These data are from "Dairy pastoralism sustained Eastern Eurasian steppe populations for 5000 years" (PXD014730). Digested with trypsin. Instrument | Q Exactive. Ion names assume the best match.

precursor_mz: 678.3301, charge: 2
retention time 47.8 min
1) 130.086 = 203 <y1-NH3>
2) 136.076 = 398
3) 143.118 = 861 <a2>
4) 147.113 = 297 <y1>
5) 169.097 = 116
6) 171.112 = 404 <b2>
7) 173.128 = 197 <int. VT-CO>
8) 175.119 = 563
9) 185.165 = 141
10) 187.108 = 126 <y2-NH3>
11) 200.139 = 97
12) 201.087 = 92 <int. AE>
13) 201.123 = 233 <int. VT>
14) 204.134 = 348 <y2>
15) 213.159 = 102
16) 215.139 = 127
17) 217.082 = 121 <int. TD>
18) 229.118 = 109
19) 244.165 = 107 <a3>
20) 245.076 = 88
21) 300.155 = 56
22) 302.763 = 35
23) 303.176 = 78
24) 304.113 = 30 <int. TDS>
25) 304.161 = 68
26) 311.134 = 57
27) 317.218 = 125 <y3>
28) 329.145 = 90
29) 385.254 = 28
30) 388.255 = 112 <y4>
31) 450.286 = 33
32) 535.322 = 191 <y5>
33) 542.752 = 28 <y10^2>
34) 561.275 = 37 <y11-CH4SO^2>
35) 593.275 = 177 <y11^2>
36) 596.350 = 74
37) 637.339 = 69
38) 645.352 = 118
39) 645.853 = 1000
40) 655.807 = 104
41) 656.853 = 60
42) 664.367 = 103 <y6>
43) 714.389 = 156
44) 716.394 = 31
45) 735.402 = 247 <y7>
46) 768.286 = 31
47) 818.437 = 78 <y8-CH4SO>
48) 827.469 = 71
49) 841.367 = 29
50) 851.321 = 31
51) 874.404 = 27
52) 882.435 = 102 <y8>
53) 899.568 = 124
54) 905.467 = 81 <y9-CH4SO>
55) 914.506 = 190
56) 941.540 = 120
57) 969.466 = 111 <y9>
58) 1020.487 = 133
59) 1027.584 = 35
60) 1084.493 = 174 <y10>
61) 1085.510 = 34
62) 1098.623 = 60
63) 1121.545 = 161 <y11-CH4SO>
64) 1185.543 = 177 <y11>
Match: AVTDSM[Oxidation]AEFALGK, probability 90%; or AVTDSMSEFALGK, probability 10%
Mods: oxidation on M6; Elemental formula: C58H94N14O21S; Error: +1.3 ppm; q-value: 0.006; Neutral mass: 1354.646 Da; Order not shown by the fragments: A1-V2